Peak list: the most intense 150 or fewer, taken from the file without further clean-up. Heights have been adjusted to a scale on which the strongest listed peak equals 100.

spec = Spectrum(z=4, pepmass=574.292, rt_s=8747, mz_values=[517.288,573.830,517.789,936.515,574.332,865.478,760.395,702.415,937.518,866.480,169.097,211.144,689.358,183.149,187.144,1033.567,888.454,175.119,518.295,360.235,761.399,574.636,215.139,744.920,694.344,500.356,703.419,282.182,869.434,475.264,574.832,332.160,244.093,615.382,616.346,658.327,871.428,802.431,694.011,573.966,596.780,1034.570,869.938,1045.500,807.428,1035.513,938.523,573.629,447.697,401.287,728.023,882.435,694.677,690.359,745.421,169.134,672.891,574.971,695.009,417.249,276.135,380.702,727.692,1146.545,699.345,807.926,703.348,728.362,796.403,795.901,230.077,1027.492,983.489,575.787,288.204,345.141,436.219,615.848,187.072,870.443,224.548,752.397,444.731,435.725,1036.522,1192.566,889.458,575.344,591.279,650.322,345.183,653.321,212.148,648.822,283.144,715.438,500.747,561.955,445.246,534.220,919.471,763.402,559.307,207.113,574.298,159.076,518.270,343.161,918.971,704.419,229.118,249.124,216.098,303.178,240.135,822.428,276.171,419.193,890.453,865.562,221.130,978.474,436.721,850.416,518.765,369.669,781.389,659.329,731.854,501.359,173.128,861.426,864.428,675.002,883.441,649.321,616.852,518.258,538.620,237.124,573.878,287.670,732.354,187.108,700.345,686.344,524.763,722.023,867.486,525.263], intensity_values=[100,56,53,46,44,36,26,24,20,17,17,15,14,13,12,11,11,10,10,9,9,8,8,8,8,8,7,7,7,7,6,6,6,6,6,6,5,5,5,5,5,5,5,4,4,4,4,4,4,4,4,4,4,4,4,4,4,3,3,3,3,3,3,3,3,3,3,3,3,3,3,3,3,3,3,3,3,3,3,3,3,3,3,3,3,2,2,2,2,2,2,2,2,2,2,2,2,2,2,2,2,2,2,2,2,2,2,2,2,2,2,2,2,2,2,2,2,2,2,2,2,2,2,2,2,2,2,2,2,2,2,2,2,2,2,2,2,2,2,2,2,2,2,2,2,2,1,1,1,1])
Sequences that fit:
1. LTGGEVFKYTYFQADVDGKR | secure, 99%
Modifications: none
Chemical formula: C105H156N26O32
Intensity explained: 24%
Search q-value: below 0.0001
Source protein: Secretory 24CD, isoform C (Sec24CD, M9PC99)
Precursor neutral mass: 2293.139 Da
Labelled peaks:
175.119,y1
187.144,a2
215.139,b2
216.098,TGG internal
244.093,GGE internal
287.670,y5²⁺
343.161,GGEV internal
345.141,TGGE internal
345.183,y6²⁺
360.235,y3
380.702,y7²⁺
435.725,y8-H2O²⁺
436.219,y8-NH3²⁺
436.721,y8-NH3²⁺ isotope
444.731,y8²⁺
475.264,y4
518.270,y9²⁺
591.279,y10-NH3²⁺
650.322,y11²⁺
675.002,y17³⁺
689.358,y6
690.359,y6 isotope
694.011,y18³⁺
694.344,y18³⁺ isotope
694.677,y18³⁺ 2nd isotope
695.009,y18³⁺ 3rd isotope
727.692,y19³⁺
728.023,y19³⁺ isotope
728.362,y19³⁺ 2nd isotope
731.854,y12²⁺
732.354,y12²⁺ isotope
760.395,y7
761.399,y7 isotope
795.901,y13²⁺
796.403,y13²⁺ isotope
869.434,y14²⁺
869.938,y14²⁺ isotope
870.443,y14²⁺ 2nd isotope
871.428,y8-NH3
888.454,y8
889.458,y8 isotope
890.453,y8 2nd isotope
918.971,y15²⁺
919.471,y15²⁺ isotope
983.489,y16²⁺
1035.513,y9
1036.522,y9 isotope
Likely co-fragmented peptide: LPAYSDVLLR (2+), giving b2 211.144, b3 282.182, y2 288.204, y3 401.287, b4 445.246, y4 500.356, y5 615.382, y6 702.415, y7 865.478, y8 936.515, y9 1033.567

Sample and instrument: Sample: Drosophila melanogaster. Experimental condition: strain: S2R+; material: cells; genotype: control knockdown (lacZ dsRNA). The proteins underwent trypsin digestion. Which instrument and fragmentation? Q Exactive Plus and HCD.